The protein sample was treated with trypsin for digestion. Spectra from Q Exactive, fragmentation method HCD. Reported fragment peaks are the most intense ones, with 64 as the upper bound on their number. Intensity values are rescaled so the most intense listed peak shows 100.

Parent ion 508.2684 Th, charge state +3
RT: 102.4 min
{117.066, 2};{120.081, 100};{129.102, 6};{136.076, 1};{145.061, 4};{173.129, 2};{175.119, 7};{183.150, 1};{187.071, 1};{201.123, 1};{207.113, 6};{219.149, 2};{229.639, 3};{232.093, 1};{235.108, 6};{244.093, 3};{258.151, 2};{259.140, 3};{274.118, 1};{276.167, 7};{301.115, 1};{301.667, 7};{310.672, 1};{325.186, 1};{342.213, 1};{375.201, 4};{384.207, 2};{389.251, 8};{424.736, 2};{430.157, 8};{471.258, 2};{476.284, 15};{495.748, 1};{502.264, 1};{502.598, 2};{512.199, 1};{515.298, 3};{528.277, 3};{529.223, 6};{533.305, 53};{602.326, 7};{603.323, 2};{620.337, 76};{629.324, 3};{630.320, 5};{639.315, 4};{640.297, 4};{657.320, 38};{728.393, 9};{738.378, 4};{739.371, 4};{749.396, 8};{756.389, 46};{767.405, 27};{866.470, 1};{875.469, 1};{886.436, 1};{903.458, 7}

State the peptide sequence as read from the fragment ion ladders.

The precursor m/z of 508.2684 at charge 3+ translates to a neutral mass of 1521.783 Da.

y ions read from the C-terminal end; the starting point is water plus a proton (19.018):
y1 175.119: +156.101 = R
y2 276.167: +101.048 = T
y3 389.251: +113.084 = L/I
y4 476.284: +87.033 = S
y5 533.305: +57.021 = G
y6 620.337: +87.032 = S
y7 767.405: +147.068 = F
y8 866.470: +99.065 = V
From the final y ion to the full peptide (MH+): 656.32 = an unresolved gap

With a proton (1.007) as the starting point, the b ladder from the N-terminus reads:
b? 342.213: +341.206 = an unresolved gap
b? 471.258: +129.045 = E
b? 528.277: +57.019 = G
b? 657.320: +129.043 = E
b? 756.389: +99.069 = V
b? 903.458: +147.069 = F

What the steps support is [gap 341.206]EGEVFSGSLTR; they leave the rest open. Each L may be isoleucine.

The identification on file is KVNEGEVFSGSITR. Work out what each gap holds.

341.206: KVN, 341.206 by calculation
The peptide's calculated mass is 1521.779 Da.

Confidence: 99%
Ion assignments:
117.07	int. SG-CO
120.08	imm. F
145.06	int. SG
173.13	int. SI-CO
175.12	y(1)
187.07	int. EG
201.12	int. SI
207.11	int. FS-CO
229.64	y(4)-H2O++
232.09	int. SGS
235.11	int. FS
244.09	int. NE
258.15	y(5)-H2O++
259.14	y(2)-NH3
276.17	y(2)
301.12	int. NEG
301.67	y(6)-H2O++
310.67	y(6)++
325.19	b(3)-NH3
342.21	b(3)
375.20	y(7)-H2O++
384.21	y(7)++
389.25	y(3)
424.74	y(8)-H2O++
430.16	int. NEGE
471.26	b(4)
476.28	y(4)
495.75	b(9)++
502.26	precursor-H2O+++
502.60	precursor-H2O+++ 13C
515.30	y(5)-H2O
528.28	b(5)
533.31	y(5)
602.33	y(6)-H2O
620.34	y(6)
629.32	a(6)
639.32	b(6)-H2O
640.30	b(6)-NH3
657.32	b(6)
728.39	a(7)
738.38	b(7)-H2O
749.40	y(7)-H2O
756.39	b(7)
767.41	y(7)
866.47	y(8)
875.47	a(8)
886.44	b(8)-NH3
903.46	b(8)